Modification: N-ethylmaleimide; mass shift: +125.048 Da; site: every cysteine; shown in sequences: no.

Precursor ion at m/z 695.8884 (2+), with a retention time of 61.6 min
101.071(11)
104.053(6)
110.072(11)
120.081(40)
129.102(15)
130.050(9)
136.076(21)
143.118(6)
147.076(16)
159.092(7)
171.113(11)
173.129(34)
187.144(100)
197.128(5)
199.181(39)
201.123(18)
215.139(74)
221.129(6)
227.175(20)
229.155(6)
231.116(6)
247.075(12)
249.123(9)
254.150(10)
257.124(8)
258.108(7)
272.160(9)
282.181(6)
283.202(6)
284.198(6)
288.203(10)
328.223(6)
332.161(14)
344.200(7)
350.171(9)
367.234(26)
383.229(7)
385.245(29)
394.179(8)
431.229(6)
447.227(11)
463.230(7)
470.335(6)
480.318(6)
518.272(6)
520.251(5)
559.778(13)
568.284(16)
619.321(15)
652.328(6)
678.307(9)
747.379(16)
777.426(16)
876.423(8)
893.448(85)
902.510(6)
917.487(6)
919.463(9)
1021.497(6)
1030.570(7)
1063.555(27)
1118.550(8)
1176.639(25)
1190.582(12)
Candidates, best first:
1. TIIGLPVEHGVQQ	firm, 99%
Mods: none
Elemental formula: C62H103N17O19
Monoisotopic mass: 1389.7616 Da
Mass error: +0.5 ppm
Source protein: Uterine Lumin Expressed/locailized (ule-3, Q18947)
Residues: 175-187
Protein's organism: Caenorhabditis elegans
Neutral mass: 1389.762 Da
Residues the ladder does not order: T1-I2, P6-E8, G10-Q12
Peaks accounted for: 101.07 immonium Q | 110.07 immonium H | 130.05 y1-NH3 | 143.12 int IG-CO | 147.08 y1 | 171.11 int IG | 187.14 a2 | 197.13 b2-H2O | 199.18 int II-CO | 215.14 b2 | 227.18 int II | 257.12 y2-H2O | 258.11 y2-NH3 | 284.20 int IIG | 328.22 b3 | 367.23 b4-H2O | 385.25 b4 | 431.23 y4 | 447.23 y8++ | 463.23 int PVEH | 480.32 b5-H2O | 520.25 int PVEHG | 568.28 y5 | 619.32 int PVEHGV | 876.42 y8-NH3 | 893.45 y8 | 1063.56 y10 | 1176.64 y11

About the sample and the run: The sample originates from Caenorhabditis elegans. Sample details: material: whole worms; genotype: wild type; time: day 5 of adulthood; extract: diGly (K-ε-GG) peptide enrichment; treatment: vector RNAi (control). Proteolytic enzyme: trypsin. Fragmentation was carried out by HCD, with Q Exactive HF as the instrument.